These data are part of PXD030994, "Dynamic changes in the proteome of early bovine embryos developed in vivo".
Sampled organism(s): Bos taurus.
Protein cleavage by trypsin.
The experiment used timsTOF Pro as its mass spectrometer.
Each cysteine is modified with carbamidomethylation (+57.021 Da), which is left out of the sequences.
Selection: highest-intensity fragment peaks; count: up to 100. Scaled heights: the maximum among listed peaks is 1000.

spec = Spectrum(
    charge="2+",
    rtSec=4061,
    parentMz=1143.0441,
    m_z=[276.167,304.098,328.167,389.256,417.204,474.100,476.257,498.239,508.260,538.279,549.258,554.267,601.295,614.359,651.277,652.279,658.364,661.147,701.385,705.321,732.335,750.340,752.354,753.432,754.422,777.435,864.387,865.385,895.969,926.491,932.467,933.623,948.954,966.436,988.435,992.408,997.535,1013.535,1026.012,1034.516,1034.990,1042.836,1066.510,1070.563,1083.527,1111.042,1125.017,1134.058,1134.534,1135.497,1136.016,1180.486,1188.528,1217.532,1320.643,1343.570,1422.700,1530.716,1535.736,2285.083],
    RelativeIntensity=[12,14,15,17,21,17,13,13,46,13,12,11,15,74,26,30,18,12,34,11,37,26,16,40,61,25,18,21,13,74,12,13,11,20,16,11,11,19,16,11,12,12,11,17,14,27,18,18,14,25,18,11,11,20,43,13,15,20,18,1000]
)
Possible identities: {"M[+15.9949]AGIFDVNTSYGSPQSPQLTR": "99%"}
Mods: oxidation on M1
Chemical formula: C98H153N27O34S
Error: -2.5 ppm
Intensity explained: 66%
Bond coverage: 12 of 20
Measured neutral mass: 2284.074 Da
Order not fixed by the main ion series: M1-I4, F5-D6, S10-Y11, P14-Q15, P17-Q18, T20-R21
Matched peaks: 276.17 -> y(2) | 389.26 -> y(3) | 614.36 -> y(5) | 651.28 -> b(6) | 701.39 -> y(6) | 732.34 -> b(7)-H2O | 750.34 -> b(7) | 864.39 -> b(8) | 926.49 -> y(8) | 948.95 -> y(17)++ | 1013.54 -> y(9) | 1070.56 -> y(10) | 1111.04 -> parent-CH4SO++ | 1134.06 -> parent-H2O++ | 1134.53 -> parent-NH3++ | 1320.64 -> y(12) | 1535.74 -> y(14) | 2285.08 -> parent